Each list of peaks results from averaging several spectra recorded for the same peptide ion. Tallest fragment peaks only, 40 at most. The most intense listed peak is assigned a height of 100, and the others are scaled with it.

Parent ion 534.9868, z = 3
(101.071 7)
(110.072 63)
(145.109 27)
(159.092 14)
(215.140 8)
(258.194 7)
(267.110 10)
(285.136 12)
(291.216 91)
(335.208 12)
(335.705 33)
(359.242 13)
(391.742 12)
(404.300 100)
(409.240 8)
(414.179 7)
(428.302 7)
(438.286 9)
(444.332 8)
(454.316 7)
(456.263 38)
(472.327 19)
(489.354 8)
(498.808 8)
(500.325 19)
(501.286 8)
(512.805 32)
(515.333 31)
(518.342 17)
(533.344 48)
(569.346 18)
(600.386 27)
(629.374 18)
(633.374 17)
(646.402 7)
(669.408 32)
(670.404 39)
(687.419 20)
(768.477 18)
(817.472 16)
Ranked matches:
1. (itraq4)-LTIQSVFHELK(itraq4) 99%
Modified residues: an iTRAQ 4-plex tag on the N-terminus and an iTRAQ 4-plex tag on K11
Molecular formula: C69[13C]6H123N17[15N]2O19
Backbone bonds with an ion: 10 of 10
Order taken from the database: none
Fragment matches: 101.071: immonium Q; 110.072: immonium H; 145.109: cleaved tag; 215.140: int TI; 258.194: b1; 267.110: int HE; 285.136: int FH; 291.216: y1; 335.705: y4^2+; 359.242: b2; 404.300: y2; 409.240: y5^2+; 414.179: int FHE; 444.332: a3; 454.316: b3-18; 472.327: b3; 515.333: y3-18; 533.344: y3; 600.386: b4; 669.408: b5-18; 670.404: y4; 687.419: b5; 768.477: b6-18; 817.472: y5

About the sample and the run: Sample source (organism): Plasmodium falciparum. The spectra were recorded with HCD fragmentation.